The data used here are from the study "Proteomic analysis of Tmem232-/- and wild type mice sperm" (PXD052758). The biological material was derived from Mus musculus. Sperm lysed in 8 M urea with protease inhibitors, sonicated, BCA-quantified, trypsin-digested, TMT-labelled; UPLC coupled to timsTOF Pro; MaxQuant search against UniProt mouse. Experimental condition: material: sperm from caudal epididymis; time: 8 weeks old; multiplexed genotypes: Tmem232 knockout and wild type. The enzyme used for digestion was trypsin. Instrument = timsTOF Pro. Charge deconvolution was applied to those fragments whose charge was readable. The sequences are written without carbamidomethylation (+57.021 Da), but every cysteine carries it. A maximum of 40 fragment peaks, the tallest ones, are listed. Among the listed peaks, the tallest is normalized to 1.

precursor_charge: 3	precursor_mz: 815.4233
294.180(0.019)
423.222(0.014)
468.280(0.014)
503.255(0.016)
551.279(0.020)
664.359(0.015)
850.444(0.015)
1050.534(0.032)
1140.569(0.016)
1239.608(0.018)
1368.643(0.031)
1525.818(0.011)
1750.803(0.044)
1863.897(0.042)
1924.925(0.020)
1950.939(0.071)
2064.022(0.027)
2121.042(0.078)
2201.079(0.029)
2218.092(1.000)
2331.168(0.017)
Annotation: y2 +FK at 294.180 | y3 +E at 423.222 | y4 +Q at 551.279 | y5 +L at 664.359 | y6 +W at 850.444 | y8 +AE at 1050.534 | y14 at 1750.803 | y15 +I at 1863.897 | y16 +S at 1950.939 | y17 +L at 2064.022 | y18 +G at 2121.042 | y19 +P at 2218.092 | y20 +L at 2331.168 | y19-17 at 2201.079 | b20-18^2 at 1140.569 | int(PGLSI) at 468.280
Peptide: LLPGLSISAHQNYAEWLQEFK (confident)
Molecular formula: C114H170N28O32; Precursor mass error: -2.3 ppm; Backbone bonds with an ion: 13 of 20; Specificity: one end was not made by the enzyme; Residues the ladder does not order: S8-Y13, A14-E15, F20-K21